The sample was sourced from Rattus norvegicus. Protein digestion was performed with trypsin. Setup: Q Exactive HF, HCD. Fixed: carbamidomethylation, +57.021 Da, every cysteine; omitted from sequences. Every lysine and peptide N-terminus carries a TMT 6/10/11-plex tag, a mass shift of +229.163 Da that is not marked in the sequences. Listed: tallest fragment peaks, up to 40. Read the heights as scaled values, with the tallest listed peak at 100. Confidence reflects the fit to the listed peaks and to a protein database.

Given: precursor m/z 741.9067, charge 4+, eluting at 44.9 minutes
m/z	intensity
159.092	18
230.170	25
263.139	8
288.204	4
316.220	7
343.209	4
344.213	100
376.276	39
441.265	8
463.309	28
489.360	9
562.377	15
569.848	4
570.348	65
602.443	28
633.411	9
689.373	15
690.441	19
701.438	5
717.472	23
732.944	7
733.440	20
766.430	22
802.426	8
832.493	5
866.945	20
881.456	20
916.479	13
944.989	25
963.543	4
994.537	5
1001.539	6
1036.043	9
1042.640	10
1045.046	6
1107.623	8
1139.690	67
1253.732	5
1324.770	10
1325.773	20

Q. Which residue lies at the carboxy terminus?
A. Residue: lysine (K).

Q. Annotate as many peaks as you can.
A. [(376.276, "y1 +K"), (463.309, "y2 +S"), (562.377, "y3 +V"), (633.411, "y4 +A"), (690.441, "y5 +G"), (963.543, "y7 +SW"), (689.373, "b8++"), (802.426, "b10++ +PE"), (866.945, "b11++ +E"), (916.479, "b12++ +V"), (944.989, "b13++ +G"), (1001.539, "b14++ +I"), (1045.046, "b15++ +S"), (1036.043, "b15-H2O++"), (159.092, "imm W"), (230.170, "intact tag")]

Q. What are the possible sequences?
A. AFKEEGQEPEEVGISWGAVSK
Chance of being right: 99%
Likely interfering peptide: NPPIDDLIK (2+), giving b2 441.265, y2 489.360, y3 602.443, y4 717.472, b5 766.430, y5 832.493, b6 881.456, b7 994.537, y7 1042.640, b8 1107.623, y8 1139.690